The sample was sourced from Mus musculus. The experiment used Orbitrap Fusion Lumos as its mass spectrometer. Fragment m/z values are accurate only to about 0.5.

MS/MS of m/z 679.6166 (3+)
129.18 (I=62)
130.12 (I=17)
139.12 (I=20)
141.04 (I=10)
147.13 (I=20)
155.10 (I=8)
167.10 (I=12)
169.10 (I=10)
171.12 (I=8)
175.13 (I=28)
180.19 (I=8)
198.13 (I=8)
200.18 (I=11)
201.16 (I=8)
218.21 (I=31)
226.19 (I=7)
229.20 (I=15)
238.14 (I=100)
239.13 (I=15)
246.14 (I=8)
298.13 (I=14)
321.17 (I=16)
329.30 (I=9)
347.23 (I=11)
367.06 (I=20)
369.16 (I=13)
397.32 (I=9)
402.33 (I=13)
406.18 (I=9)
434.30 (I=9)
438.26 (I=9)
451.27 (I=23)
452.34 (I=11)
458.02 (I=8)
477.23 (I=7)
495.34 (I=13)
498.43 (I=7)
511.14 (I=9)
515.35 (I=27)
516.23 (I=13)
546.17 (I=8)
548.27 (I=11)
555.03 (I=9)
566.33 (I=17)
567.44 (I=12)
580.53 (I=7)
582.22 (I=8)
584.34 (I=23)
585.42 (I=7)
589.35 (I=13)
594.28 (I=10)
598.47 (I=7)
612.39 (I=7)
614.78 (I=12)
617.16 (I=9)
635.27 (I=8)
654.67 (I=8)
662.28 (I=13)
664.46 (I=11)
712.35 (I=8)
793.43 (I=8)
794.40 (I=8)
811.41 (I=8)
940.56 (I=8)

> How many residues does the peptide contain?
Number of residues: 18.

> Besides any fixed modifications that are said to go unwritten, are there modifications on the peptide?
Yes. Modification list: phosphorylation on S1, phosphorylation on S7 and phosphorylation on S13.

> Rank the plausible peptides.
1. S[+79.9663]PAEAKS[+79.9663]PAEVKS[+79.9663]PAEAK, probability 0.99

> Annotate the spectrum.
m/z 238.14: b3-H3PO4
m/z 129.18: y1-H2O
m/z 218.21: y2
m/z 515.35: y5
m/z 584.34: y6-H3PO4
m/z 451.27: b9-H3PO4^2
m/z 367.06: b4-H3PO4 or b7-H3PO4^2
m/z 147.13: y1
m/z 566.33: b6-H3PO4
m/z 167.10: b2-H3PO4
m/z 200.18: y2-H2O
m/z 347.23: y3
m/z 664.46: b6 or y6-H2O
m/z 438.26: b5-H3PO4
m/z 555.03: y11-H3PO4^2 or y10^2
m/z 329.30: y3-H2O
m/z 811.41: y8-H3PO4
m/z 940.56: y9-H3PO4
m/z 793.43: y7-NH3
m/z 598.47: b17-H3PO4^3
m/z 585.42: y6-H3PO4 13C
m/z 498.43: y5-NH3

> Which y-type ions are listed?
y1, y2, y3 and y5.

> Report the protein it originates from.
Neurofilament heavy polypeptide (Nefh, P19246), residues 691 to 708.

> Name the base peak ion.
You are looking at b3-H3PO4 at m/z 238.14, which corresponds to the first 3 residues (SPA), charge 1+ after loss of phosphoric acid.